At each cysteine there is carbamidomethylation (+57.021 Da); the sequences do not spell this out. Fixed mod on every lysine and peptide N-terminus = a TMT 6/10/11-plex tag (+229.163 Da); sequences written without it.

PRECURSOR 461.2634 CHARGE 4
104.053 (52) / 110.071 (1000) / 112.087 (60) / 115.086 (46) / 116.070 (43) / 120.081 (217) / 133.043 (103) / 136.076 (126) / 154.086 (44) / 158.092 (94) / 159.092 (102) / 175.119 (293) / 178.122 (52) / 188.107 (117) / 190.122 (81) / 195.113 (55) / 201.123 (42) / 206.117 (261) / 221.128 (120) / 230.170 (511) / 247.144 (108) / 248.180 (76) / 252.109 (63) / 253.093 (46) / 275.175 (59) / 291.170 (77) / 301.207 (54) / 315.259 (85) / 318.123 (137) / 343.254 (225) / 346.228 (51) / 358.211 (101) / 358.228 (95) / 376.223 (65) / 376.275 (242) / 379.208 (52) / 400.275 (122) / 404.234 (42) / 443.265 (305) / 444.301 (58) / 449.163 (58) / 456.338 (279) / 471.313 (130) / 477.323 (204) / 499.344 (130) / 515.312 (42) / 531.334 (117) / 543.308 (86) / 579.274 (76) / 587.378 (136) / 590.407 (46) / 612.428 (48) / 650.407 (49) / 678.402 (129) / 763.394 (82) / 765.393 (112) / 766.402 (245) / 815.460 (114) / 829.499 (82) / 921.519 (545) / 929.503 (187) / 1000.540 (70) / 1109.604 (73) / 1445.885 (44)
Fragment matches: 376.28 y1 +K, 477.32 y2 +T, 590.41 y3 +L, 343.25 b1 +L, 444.30 b2 +T, 531.33 b3 +S, 678.40 b4 +F, 815.46 b5 +H, 929.50 b6 +N, 1000.54 b7 +A, 315.26 a1, 650.41 a4, 921.52 parent^2, 110.07 imm H, 120.08 imm F, 230.17 intact tag
Peptide matches:
1) LTSFHNAHDLTK [very high]
PTMs: only the fixed ones
Chemical formula: C77[13C]8H134N20[15N]2O23
Theoretical neutral mass: 1841.0201 Da
Precursor error: +2.4 ppm
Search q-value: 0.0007
Protein: Cohesin subunit SA-1 (STAG1, Q8WVM7)
Protein positions: 698-709
Residues whose order the peaks leave open: H8-D9

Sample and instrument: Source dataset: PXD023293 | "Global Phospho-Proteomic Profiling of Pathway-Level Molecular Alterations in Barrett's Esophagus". The sample under study is from Homo sapiens. Pilot study mapping proteome and phosphoproteome changes in Barrett's esophagus lesions versus paired adjacent normal squamous tissue and biopsies from non-Barrett's patients. Two cohorts of ten biopsies each (discovery, deeply fractionated; validation, shallow) were TMT-multiplexed, with phosphopeptide enrichment. The sample: material: esophageal biopsy; multiplexed: Barrett's esophagus, paired adjacent normal and non-Barrett's control biopsies. The enzyme used for digestion was trypsin. The peptides were measured on Q Exactive HF-X. Charge deconvolution was applied to those fragments whose charge was readable.